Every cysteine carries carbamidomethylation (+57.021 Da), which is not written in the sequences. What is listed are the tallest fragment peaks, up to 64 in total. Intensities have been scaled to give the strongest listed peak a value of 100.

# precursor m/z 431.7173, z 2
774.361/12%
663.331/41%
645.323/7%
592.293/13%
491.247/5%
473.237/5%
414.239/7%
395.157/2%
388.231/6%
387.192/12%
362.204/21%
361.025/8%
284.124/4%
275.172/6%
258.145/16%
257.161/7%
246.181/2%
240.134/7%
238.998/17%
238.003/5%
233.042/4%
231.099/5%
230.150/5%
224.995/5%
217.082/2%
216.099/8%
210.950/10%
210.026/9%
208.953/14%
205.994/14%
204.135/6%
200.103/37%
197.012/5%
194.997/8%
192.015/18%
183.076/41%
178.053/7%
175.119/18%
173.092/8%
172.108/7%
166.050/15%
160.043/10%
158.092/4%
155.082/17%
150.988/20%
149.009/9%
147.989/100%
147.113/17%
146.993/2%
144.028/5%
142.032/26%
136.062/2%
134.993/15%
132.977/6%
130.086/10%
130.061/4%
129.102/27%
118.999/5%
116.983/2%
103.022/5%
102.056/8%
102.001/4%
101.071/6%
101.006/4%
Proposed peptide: AQATESQK (secure)
Mods: none
Chemical formula: C34H59N11O15
Explained intensity: 39%
Bonds covered: 6 of 7
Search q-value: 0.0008
Protein's organism: Mus musculus
Precursor neutral mass: 861.420 Da
Order taken from the database: A1-Q2
Fragment annotation: Imm-Q 101.071, Imm-E 102.056, y1-H2O 129.102, y1-NH3 130.086, y1 147.113, a2 172.108, b2-NH3 183.076, b2 200.103, y2-H2O 257.161, y2-NH3 258.145, y2 275.172, y3 362.204, y7-H2O++ 387.192, y4-H2O 473.237, y4 491.247, y5 592.293, y6-H2O 645.323, y6 663.331, y7-NH3 774.361

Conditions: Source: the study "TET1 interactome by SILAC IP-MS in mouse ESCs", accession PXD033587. The sample under study is from Mus musculus. Conditions of this sample: material: embryonic stem cells; silac mix: Tet1 FLAG IP (light) vs empty vector IP (heavy). The protein sample was treated with trypsin for digestion. These are HCD spectra acquired on LTQ Orbitrap Velos.